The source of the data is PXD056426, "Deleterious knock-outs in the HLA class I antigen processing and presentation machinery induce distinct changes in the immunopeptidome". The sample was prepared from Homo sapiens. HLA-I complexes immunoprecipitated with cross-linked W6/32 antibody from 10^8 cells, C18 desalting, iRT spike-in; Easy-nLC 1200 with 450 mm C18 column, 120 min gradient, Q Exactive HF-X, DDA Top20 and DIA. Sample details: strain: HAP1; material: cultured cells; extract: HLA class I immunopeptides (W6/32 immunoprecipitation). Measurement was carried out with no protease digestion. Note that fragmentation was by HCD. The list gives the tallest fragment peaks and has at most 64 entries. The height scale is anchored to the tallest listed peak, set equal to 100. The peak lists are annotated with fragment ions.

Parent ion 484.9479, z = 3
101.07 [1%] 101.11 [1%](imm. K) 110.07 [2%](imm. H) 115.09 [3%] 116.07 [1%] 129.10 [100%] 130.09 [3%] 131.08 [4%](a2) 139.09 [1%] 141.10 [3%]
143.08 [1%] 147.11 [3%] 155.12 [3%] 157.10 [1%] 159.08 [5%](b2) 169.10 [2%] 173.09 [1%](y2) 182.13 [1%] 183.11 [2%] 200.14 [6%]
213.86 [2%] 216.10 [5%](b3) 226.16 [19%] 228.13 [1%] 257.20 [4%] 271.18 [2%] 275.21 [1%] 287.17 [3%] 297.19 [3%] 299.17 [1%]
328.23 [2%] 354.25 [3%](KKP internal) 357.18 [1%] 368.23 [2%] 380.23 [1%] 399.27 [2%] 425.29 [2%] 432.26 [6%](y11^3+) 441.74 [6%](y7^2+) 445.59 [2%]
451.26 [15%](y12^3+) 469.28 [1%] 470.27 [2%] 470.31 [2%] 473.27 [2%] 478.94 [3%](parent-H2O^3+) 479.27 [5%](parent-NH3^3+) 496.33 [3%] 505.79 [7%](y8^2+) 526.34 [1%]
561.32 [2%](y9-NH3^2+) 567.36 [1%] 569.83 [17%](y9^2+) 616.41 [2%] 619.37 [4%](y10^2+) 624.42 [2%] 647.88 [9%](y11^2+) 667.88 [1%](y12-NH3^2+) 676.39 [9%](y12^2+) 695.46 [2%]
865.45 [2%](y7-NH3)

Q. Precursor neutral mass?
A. Using (m/z − 1.00728) × 3, the mass is 1451.822 Da.

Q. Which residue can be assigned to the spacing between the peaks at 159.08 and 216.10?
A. The spacing comes out at 57.02. That corresponds to glycine (G), residue mass 57.02.

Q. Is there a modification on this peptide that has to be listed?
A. Nope.

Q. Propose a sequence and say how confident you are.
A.
* TGGVKKPHRYRPG (99%)